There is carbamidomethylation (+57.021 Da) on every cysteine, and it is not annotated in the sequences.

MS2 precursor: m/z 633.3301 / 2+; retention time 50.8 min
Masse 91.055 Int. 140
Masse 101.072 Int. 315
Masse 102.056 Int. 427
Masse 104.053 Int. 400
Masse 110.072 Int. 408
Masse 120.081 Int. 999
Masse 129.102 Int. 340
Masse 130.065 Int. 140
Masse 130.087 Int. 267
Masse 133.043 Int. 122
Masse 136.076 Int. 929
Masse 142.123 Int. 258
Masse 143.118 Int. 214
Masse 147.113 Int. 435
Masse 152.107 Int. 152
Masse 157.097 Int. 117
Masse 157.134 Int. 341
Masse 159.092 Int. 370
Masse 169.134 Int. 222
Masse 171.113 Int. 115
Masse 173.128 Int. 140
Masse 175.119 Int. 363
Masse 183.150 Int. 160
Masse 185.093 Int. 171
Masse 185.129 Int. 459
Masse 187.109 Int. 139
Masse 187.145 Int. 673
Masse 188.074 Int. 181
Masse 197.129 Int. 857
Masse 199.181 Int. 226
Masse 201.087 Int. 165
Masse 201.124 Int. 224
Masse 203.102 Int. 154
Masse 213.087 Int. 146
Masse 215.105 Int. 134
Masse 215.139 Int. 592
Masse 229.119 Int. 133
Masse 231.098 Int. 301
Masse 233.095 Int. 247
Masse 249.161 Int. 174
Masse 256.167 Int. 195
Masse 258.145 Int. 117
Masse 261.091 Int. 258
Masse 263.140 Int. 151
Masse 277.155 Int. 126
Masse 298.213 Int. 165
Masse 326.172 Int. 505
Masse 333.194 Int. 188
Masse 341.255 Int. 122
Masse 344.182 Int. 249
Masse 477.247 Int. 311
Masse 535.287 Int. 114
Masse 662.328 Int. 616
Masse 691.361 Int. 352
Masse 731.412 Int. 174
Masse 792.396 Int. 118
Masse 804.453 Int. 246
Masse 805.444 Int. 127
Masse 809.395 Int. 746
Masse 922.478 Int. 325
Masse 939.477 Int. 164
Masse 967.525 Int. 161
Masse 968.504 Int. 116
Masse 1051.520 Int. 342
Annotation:
  147.113 y1
  333.194 y2
  477.247 y4
  662.328 y6
  809.395 y7
  922.478 y8
  1051.520 y9
  215.139 b2
  344.182 b3
  129.102 y1-H2O
  130.087 y1-NH3
  197.129 b2-H2O
  326.172 b3-H2O
  187.145 a2
  203.102 internal TE-CO
  213.087 internal TE-H2O
  231.098 internal TE
  101.072 imm. Q
  102.056 imm. E
  120.081 imm. F
  159.092 imm. W
Suggested sequence: LTELFGQGSWK, 99%
Precursor mass error: +0.4 ppm
Bonds covered: 7 of 10
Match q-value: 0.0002
Neutral mass: 1264.646 Da

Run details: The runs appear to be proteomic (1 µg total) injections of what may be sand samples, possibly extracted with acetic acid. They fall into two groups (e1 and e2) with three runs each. Apparently 1 µg total protein injected on a Q Exactive with a 12 cm column at room temperature; acetic acid may have been used in extraction. The protease used was trypsin. Tandem mass spectra were obtained by HCD.